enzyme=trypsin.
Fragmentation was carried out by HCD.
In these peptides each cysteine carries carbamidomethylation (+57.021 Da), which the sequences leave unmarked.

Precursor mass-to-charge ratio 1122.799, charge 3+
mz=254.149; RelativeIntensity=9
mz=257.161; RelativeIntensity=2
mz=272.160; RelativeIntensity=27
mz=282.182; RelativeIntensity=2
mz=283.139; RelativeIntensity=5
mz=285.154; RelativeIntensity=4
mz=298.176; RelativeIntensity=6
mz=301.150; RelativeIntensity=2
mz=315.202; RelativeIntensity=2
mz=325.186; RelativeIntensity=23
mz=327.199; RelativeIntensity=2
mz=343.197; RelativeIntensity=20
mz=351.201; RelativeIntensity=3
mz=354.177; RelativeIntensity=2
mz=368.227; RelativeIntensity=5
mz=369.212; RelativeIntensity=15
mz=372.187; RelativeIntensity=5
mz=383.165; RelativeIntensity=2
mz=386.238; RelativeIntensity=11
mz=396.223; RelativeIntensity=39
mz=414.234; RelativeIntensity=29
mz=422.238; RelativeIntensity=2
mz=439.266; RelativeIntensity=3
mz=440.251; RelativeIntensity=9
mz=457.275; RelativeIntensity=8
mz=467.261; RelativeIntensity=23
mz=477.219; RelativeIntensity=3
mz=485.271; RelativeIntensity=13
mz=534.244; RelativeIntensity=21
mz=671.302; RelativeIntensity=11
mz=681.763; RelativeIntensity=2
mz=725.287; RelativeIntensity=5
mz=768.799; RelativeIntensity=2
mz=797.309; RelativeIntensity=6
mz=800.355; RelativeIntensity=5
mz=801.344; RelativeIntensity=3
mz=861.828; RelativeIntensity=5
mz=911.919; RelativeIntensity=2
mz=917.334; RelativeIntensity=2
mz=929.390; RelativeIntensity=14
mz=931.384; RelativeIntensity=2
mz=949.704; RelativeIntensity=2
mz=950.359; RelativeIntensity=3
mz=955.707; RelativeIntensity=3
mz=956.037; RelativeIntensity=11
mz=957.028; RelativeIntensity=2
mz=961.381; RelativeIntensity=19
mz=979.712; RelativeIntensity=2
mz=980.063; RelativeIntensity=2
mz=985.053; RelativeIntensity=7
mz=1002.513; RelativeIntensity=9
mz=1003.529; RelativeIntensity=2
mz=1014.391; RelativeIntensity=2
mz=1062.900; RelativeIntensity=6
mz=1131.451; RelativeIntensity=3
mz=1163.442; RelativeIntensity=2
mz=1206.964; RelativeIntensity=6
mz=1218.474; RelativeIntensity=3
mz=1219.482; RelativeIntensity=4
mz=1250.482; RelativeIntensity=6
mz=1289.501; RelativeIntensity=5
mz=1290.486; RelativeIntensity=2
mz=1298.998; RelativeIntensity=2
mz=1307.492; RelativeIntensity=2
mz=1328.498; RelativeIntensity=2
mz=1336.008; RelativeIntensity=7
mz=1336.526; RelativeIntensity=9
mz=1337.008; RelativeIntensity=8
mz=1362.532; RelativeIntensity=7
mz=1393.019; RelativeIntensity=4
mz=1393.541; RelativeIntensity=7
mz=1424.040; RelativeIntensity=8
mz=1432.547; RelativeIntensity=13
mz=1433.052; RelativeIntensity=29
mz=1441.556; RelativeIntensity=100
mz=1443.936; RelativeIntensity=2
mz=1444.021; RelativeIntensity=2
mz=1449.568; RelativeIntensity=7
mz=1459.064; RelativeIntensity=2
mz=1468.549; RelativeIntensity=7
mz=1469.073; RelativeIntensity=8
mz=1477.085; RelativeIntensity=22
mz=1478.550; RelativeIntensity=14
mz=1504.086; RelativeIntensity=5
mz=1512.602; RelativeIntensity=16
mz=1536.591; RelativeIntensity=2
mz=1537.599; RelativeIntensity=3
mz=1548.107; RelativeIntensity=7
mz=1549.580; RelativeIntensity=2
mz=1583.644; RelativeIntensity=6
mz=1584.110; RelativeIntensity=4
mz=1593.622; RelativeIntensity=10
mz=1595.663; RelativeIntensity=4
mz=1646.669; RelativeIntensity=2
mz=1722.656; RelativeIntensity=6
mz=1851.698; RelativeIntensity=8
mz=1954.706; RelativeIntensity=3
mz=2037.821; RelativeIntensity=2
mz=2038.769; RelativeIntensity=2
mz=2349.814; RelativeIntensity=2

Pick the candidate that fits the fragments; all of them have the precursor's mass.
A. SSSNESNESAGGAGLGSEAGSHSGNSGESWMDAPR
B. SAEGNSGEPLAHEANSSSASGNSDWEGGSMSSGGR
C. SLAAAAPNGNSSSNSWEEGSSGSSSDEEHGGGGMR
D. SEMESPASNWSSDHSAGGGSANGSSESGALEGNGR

C; SLAAAAPNGNSSSNSWEEGSSGSSSDEEHGGGGMR.

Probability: 99%
Peak assignments: 477.22 y5 | 534.24 y6 | 671.30 y7 | 800.36 y8 | 929.39 y9 | 1131.45 y11 | 1218.47 y12 | 1362.53 y14 | 681.76 y14^2+ | 1449.57 y15 | 725.29 y15^2+ | 1536.59 y16 | 768.80 y16^2+ | 1593.62 y17 | 797.31 y17^2+ | 1722.66 y18 | 861.83 y18^2+ | 1851.70 y19 | 1062.90 y21^2+ | 1163.44 y23^2+ | 1206.96 y24^2+ | 1250.48 y25^2+ | 1307.49 y26^2+ | 1336.01 y27^2+ | 1393.02 y28^2+ | 1441.56 y29^2+ | 1477.09 y30^2+ | 1512.60 y31^2+ | 1548.11 y32^2+ | 1583.64 y33^2+ | 272.16 b3 | 343.20 b4 | 414.23 b5 | 485.27 b6 | 1432.55 y15-17 | 917.33 y19-18^2+ | 1299.00 y26-17^2+ | 1433.05 y29-17^2+ | 1468.55 y30-17^2+ | 1504.09 y31-17^2+ | 254.15 b3-18 | 325.19 b4-18 | 396.22 b5-18 | 467.26 b6-18 | 315.20 a4 | 386.24 a5 | 457.28 a6 | 283.14 int APN | 285.15 int AAAA | 327.20 int LAAA | 354.18 int AAPN | 383.17 int PNGN | 1219.48 y12 iso1 | 1537.60 y16 iso1